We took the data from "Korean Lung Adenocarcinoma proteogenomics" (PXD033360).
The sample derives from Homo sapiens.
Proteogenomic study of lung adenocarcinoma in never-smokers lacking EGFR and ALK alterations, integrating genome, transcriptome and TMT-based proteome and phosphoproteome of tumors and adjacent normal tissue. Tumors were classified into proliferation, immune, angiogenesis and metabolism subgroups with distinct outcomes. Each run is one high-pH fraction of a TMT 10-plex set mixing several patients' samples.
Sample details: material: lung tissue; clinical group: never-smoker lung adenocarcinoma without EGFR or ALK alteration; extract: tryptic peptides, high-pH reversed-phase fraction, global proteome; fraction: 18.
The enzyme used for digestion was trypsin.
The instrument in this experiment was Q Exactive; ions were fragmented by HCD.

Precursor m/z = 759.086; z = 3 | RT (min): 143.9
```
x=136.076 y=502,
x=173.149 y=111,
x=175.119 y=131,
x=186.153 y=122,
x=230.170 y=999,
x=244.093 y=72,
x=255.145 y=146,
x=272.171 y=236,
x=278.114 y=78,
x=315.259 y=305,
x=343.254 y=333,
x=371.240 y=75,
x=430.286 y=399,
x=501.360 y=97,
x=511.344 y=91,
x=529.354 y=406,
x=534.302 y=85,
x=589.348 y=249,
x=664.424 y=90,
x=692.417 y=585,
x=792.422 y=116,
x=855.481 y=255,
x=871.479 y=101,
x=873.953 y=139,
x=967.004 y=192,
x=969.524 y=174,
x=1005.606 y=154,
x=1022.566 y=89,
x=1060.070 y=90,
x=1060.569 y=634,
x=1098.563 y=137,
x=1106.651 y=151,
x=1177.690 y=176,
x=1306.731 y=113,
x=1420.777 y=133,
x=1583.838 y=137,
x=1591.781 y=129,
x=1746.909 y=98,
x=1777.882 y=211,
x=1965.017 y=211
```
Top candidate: [TMT6plex]-ISVYYNEATGGK[TMT6plex]YVPR
Confidence in the match: firm
Monoisotopic mass: 2274.2414 Da | Matched intensity: 81% | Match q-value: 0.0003 | Observed mass: 2274.236 Da | Order taken from the database: G10-K12
Ion assignments:
mz,ion
230.170,intact tag
692.417,b4
136.076,immonium Y
529.354,b3
430.286,b2
343.254,b1
315.259,a1
855.481,b5
589.348,y9^2
272.171,y2
967.004,y15^2
1177.690,y9
969.524,b6
1005.606,y7
1106.651,y8
255.145,y2-NH3
873.953,y13^2
1098.563,b7
1583.838,y12
1420.777,y11
175.119,y1
792.422,y12^2
1306.731,y10
871.479,b12^2
1746.909,y13
501.360,a3
511.344,b3-H2O
664.424,a4
534.302,y4
278.114,YN internal
371.240,y3
244.093,NE internal